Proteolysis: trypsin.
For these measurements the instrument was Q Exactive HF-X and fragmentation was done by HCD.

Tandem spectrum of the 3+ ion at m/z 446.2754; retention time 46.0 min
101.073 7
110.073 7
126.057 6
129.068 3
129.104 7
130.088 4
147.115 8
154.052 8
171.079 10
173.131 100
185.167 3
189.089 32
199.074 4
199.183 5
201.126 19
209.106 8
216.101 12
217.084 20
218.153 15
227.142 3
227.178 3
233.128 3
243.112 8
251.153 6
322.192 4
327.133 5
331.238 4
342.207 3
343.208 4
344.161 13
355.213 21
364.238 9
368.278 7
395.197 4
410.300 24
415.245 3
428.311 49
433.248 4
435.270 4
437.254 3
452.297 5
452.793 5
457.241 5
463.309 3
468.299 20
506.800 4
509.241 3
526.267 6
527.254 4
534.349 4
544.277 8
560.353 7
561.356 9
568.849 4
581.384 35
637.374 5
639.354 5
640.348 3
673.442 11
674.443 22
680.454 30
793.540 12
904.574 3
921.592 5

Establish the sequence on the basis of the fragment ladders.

Taking the precursor at m/z 446.2754 with its charge of 3+, we get a neutral mass of 1335.804 Da.

y ions: C-terminus first, starting mass water plus a proton (19.018):
y1 147.115: +128.097 = K
y2 218.153: +71.038 = A
y3 355.213: +137.060 = H
y4 468.299: +113.086 = L/I
y5 581.384: +113.085 = L/I
y6 680.454: +99.070 = V
y7 793.540: +113.086 = L/I
y8 921.592: +128.052 = Q
Between the last y ion and the whole peptide (MH+): 415.22 = residues not identified by this step

The b series is read from the N-terminus and starts from a proton (1.007):
b2 201.126: +200.119 = maybe L/I + S, or T + V; order not shown
b? 544.277: +343.151 = residues not identified by this step

Across the two ladders, b 201.126 to the complement of y 921.592: 215.10 = maybe N + T, or Q + S; order not shown

Sequence with mass gaps: <200.119><215.10>QLVLLHAK. L stands for leucine or isoleucine, which have the same mass.

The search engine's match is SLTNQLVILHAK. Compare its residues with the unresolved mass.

SL accounts for the 200.119 gap (calc. 200.116).
TN accounts for the 215.10 gap (calc. 215.091).
Peptide mass: 1335.787 Da (calculated).

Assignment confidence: high, 99%
Assigned peaks:
147.115  y1
218.153  y2
355.213  y3
468.299  y4
581.384  y5
680.454  y6
793.540  y7
921.592  y8
568.849  y10²⁺
201.126  b2
544.277  b5
129.104  y1-H2O
130.088  y1-NH3
904.574  y8-NH3
452.793  y8-NH3²⁺
526.267  b5-H2O
527.254  b5-NH3
639.354  b6-H2O
173.131  a2
199.183  internal IL-CO
209.106  internal HA
216.101  internal TN
227.178  internal IL
243.112  internal NQ
251.153  internal LH
322.192  internal LHA
344.161  internal TNQ
364.238  internal ILH
463.309  internal VILH
101.073  immonium Q
110.073  immonium H